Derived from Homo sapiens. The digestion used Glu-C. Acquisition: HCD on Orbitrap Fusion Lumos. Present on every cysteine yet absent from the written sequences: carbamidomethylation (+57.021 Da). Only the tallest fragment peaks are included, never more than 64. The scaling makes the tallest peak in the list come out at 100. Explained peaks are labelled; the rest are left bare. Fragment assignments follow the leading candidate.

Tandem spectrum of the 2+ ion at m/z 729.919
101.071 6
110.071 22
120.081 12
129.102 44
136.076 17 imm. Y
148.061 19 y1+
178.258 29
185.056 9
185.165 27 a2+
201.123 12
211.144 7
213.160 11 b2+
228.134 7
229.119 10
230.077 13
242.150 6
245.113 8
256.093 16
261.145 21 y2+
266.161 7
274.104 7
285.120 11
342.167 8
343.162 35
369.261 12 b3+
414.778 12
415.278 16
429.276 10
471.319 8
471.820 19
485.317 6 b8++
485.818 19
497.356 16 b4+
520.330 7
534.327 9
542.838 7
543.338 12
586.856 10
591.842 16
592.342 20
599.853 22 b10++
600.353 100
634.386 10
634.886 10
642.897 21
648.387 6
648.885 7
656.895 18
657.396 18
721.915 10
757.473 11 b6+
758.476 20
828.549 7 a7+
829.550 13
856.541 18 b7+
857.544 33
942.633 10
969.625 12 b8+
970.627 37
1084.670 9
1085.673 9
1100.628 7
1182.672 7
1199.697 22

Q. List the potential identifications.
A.
1) LVRKPYVLNDLE (very strong, 99%)